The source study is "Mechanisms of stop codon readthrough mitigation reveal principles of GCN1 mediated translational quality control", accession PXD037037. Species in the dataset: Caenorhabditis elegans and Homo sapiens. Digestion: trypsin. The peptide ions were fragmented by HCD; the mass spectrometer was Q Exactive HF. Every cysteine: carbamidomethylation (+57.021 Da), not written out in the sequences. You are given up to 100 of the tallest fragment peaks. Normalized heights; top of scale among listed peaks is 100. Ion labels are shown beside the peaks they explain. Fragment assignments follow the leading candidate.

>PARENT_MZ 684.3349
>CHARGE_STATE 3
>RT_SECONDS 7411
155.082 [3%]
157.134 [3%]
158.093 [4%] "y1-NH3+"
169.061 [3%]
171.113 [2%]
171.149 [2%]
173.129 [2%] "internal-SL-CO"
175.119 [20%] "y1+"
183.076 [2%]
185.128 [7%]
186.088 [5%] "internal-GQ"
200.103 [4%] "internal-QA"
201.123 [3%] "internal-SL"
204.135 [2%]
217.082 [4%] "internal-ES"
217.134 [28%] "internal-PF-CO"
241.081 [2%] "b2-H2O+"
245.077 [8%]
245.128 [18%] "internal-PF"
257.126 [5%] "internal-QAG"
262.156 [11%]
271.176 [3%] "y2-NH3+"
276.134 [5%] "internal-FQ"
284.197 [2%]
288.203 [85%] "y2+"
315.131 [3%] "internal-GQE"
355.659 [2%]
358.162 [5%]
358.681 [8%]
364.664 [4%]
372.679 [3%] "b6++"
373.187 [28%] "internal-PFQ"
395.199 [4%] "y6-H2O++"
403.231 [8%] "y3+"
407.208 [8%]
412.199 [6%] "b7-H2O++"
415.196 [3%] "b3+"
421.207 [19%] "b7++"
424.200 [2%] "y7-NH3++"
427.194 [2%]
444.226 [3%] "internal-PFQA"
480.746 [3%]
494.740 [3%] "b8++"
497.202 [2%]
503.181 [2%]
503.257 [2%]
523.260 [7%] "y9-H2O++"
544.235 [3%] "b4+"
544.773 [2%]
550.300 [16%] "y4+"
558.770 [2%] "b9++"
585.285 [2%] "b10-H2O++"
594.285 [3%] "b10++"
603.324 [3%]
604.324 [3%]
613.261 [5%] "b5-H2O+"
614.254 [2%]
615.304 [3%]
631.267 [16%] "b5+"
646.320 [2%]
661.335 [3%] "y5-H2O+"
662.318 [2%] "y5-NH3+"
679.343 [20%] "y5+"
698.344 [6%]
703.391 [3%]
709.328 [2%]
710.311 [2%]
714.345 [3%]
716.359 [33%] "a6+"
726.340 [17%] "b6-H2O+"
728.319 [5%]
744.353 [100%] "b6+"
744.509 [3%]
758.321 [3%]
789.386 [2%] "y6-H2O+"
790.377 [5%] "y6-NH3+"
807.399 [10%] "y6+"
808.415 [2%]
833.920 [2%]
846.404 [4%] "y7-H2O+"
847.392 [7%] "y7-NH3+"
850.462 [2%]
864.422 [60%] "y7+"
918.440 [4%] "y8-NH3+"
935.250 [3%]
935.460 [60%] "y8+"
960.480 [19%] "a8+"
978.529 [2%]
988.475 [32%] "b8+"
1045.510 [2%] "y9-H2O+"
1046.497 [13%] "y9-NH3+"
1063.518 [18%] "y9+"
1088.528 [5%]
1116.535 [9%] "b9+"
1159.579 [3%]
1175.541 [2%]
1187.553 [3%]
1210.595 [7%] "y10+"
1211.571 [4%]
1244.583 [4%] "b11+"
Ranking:
1) EERESLPFQAGQEFDLR, very strong, 99%
Modified residues: none | Elemental formula: C89H135N25O31 | Calculated mass: 2049.9756 Da | Intensity explained: 83% | Bonds covered: 14 of 16 | From protein: Galectin (lec-4, Q9GNP5) | Organism: Caenorhabditis elegans | Precursor neutral mass: 2049.983 Da | Order not fixed by the main ion series: E1-R3